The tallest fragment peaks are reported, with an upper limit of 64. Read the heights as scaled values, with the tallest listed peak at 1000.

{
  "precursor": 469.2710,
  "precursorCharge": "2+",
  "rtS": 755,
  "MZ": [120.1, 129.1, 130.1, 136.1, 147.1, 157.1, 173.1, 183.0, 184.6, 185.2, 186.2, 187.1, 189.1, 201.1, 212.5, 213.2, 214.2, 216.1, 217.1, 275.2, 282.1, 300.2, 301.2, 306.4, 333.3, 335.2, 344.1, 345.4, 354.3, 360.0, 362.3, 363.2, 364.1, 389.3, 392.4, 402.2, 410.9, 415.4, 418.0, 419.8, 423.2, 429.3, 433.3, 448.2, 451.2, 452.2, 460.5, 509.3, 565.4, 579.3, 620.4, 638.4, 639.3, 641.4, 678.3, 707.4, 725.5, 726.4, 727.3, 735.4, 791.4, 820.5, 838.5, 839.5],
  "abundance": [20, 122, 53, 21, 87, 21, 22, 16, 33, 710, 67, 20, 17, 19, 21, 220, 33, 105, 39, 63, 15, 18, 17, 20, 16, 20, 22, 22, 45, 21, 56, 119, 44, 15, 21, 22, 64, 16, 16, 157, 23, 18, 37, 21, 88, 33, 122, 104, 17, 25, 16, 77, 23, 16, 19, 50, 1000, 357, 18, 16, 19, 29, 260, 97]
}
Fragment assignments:
mz,ion
147.1,y1
275.2,y2
362.3,y3
509.3,y4
638.4,y5
725.5,y6
363.2,y6(2+)
838.5,y7
419.8,y7(2+)
213.2,b2
429.3,b4
791.4,b7
129.1,y1-H2O
707.4,y6-H2O
820.5,y7-H2O
185.2,a2
460.5,parent-H2O(2+)
120.1,imm. F
639.3,y5 isotope
726.4,y6 isotope
839.5,y7 isotope
Proposed sequence: VLSEFSKK
Confidence in the match: 0.99
Competing matches: none in contention
Molecular formula: C43H72N10O13; Monoisotopic mass: 936.5280 Da; Backbone bonds with an ion: 7 of 7; Protein match: Large ribosomal subunit protein uL10 (rplJ, B8I5N0); Taxon: Ruminiclostridium cellulolyticum

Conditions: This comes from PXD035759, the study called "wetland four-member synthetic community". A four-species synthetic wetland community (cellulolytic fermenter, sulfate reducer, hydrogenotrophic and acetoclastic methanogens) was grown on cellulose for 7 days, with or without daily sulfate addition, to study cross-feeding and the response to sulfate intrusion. Recorded for this sample: organism: Ruminiclostridium cellulolyticum + Desulfovibrio vulgaris + Methanospirillum hungatei + Methanosaeta concilii; strain: H10 + Hildenborough + JF-1 + GP6; material: cells (quad-culture cell pellet); medium: modified VM medium with 10 g/L cellulose. The digestion used trypsin. The spectra come from LTQ Orbitrap Elite, and fragmentation was by HCD. Fragment tolerance: 0.5 m/z.